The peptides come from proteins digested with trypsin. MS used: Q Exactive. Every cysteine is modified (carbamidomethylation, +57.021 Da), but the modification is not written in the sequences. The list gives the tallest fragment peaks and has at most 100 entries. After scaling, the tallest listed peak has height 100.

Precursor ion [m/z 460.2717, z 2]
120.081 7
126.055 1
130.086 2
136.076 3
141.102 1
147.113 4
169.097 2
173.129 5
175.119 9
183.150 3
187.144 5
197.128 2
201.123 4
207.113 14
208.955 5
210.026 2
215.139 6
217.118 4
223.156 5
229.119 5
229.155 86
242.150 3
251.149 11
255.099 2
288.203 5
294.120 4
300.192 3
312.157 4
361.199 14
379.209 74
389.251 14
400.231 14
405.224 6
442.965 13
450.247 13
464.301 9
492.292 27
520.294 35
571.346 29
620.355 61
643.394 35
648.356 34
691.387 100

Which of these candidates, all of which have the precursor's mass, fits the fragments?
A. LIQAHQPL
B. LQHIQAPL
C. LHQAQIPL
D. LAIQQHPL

B fits best. b and y ions that find a matching peak: 2 for A, 7 for B, 5 for C and 2 for D.

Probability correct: 95%
Fragment matches: internal AP-CO (141.102), internal AP (169.097), internal HI-CO (223.156), y(2) (229.155), b(2) (242.150), internal HI (251.149), y(3) (300.192), b(3)-H2O (361.199), b(3) (379.209), internal HIQA (450.247), a(4) (464.301), b(4) (492.292), b(5) (620.355), b(6) (691.387)